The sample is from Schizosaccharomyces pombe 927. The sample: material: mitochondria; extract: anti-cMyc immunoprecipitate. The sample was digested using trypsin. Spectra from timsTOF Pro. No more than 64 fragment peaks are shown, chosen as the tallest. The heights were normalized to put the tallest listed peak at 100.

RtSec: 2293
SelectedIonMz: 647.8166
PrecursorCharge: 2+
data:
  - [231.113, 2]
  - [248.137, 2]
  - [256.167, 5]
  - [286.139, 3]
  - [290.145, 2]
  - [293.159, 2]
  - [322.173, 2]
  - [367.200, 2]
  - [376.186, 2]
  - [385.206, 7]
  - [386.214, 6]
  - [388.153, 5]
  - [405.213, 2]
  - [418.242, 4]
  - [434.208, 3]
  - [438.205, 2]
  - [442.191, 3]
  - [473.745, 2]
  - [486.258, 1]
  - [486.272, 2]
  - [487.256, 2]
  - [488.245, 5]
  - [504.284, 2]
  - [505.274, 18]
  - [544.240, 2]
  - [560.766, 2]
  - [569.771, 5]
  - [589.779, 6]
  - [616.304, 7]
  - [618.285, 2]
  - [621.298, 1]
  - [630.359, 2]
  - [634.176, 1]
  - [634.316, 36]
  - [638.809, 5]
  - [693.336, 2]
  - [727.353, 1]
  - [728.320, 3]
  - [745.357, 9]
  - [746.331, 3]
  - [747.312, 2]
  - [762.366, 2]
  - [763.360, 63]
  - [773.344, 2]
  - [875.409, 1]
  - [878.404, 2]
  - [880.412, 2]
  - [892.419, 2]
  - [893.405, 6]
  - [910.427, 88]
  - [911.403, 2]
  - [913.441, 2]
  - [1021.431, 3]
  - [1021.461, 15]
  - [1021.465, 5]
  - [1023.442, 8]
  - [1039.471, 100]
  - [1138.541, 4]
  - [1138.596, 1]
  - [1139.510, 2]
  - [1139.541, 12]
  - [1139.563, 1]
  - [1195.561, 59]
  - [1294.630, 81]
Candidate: VGVEFEESKDR
Probability correct: 99%
Molecular formula: C55H87N15O21
Monoisotopic mass: 1293.6201 Da
Share of listed intensity explained: 82%
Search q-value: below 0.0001
Stretches of unproven order: none
Peak labels:
b3	256.167
int GVE	286.139
y2	290.145
b4-H2O	367.200
int VEF	376.186
b4	385.206
y3	418.242
y4-NH3	488.245
y4	505.274
b10 2+	560.766
y9 2+	569.771
y5-H2O	616.304
y5	634.316
precursor-H2O 2+	638.809
y6-NH3	746.331
y6	763.360
y7-H2O	892.419
y7-NH3	893.405
y7	910.427
y8-H2O	1021.461
y8	1039.471
y9	1138.541
y10	1195.561
precursor	1294.630